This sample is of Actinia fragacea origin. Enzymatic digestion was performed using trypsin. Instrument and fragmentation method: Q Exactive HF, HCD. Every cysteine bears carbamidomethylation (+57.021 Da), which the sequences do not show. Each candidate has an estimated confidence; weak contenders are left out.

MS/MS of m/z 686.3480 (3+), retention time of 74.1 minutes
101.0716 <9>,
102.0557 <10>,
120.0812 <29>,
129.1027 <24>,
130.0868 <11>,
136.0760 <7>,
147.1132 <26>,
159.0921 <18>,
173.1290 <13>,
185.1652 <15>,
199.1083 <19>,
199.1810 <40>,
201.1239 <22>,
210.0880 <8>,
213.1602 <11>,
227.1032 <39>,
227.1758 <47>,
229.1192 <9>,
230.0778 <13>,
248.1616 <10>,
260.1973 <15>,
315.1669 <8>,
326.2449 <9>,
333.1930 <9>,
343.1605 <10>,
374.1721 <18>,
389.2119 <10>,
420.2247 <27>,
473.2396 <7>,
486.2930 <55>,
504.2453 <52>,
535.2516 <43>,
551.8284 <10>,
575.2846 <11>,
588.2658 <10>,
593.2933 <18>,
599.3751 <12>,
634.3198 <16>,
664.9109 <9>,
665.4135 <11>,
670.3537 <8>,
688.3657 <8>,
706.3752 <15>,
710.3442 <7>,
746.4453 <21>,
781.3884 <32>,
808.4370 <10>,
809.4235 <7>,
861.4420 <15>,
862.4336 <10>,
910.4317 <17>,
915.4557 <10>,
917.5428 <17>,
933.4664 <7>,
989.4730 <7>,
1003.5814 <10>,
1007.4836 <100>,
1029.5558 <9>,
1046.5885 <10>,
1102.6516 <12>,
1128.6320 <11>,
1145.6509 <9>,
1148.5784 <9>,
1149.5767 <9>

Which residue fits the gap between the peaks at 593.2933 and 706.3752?
That is a gap of 113.0819, so it matches leucine or isoleucine (L/I) (residue mass 113.0841).

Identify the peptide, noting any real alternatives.
LSSTGFIASSVPEFVN[Deamidated]SWK
Estimated confidence: 99%

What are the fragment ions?
102.06 Imm-E, 120.08 Imm-F, 129.10 y1-18, 130.09 y1-17, 147.11 y1, 159.09 Imm-W, 173.13 a2, 199.11 internal-PE-28, 201.12 b2, 227.10 internal-PE, 333.19 y2, 374.17 internal-PEF, 420.22 y3, 473.24 internal-VPEF, 504.25 y8^2+, 535.25 y4, 575.28 b6-18, 588.27 internal-PEFVN[Deamidated], 593.29 b6, 634.32 y5, 688.37 b7-18, 706.38 b7, 781.39 y6, 910.43 y7, 933.47 b10-18, 989.47 y8-18, 1007.48 y8

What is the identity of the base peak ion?
The signal at m/z 1007.4836 is annotated y8: the last 8 residues (PEFVNSWK), charge 1+.

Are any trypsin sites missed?
Zero.